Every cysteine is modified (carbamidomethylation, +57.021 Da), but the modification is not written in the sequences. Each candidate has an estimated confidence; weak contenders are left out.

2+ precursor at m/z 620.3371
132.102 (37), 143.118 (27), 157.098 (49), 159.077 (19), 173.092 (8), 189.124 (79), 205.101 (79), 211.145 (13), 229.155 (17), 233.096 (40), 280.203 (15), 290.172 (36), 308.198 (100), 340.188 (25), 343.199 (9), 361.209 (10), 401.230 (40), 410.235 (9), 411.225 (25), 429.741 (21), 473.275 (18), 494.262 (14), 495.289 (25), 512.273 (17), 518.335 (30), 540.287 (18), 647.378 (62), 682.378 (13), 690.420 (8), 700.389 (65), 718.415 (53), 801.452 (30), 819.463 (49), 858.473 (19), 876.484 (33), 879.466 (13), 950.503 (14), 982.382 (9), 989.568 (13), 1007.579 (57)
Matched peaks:
- 132.102: y1
- 189.124: y2
- 290.172: y3
- 361.209: y4
- 700.389: y7
- 1007.579: y10
- 233.096: b2
- 540.287: b5
- 879.466: b8
- 950.503: b9
- 343.199: y4-H2O
- 682.378: y7-H2O
- 989.568: y10-H2O
- 205.101: a2
- 308.198: int PPL
- 340.188: int PLE
- 411.225: int PLEA
- 512.273: int PLEAT
- 518.335: int PPLPL
- 647.378: int PPLPLE
ID: TMPPLPLEATGL
How sure: secure
Elemental formula: C56H94N12O17S
Theoretical neutral mass: 1238.6581 Da
Error: +1.3 ppm
Explained intensity: 61%
Bonds covered: 6 of 11
Precursor neutral mass: 1238.660 Da
Peptide ends: one end was not made by the enzyme

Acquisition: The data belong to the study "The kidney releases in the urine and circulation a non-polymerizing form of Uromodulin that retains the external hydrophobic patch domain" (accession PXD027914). The sample was prepared from Homo sapiens. Sample conditions: method: Orbitrap Fusion Lumos, chymotrypsin digest, EThcD. Digest: chymotrypsin. Tandem mass spectra were obtained by HCD.